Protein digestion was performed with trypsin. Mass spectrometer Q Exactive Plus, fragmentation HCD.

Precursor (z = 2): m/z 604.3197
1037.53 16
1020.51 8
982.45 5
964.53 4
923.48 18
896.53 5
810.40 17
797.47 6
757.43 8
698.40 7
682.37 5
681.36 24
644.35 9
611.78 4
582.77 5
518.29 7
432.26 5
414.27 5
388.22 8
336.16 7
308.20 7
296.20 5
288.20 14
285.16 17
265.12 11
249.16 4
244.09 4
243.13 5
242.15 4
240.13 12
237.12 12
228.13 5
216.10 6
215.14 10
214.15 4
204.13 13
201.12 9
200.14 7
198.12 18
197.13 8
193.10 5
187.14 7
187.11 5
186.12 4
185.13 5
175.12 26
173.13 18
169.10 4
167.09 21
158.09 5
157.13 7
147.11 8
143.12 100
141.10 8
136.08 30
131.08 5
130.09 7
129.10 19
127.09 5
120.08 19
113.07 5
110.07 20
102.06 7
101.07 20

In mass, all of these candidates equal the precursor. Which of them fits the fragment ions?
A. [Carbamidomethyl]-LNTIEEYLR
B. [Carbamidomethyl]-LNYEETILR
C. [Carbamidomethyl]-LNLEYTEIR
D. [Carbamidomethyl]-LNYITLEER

Option C, [Carbamidomethyl]-LNLEYTEIR.

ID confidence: high, 85%
Matched peaks: 175.12 = y1 +R, 288.20 = y2 +I, 518.29 = y4 +TE, 681.36 = y5 +Y, 810.40 = y6 +E, 923.48 = y7 +L, 1037.53 = y8 +N, 285.16 = b2 +[Carbamidomethyl]-LN, 158.09 = y1-NH3, 1020.51 = y8-NH3, 143.12 = a1, 102.06 = immonium E, 136.08 = immonium Y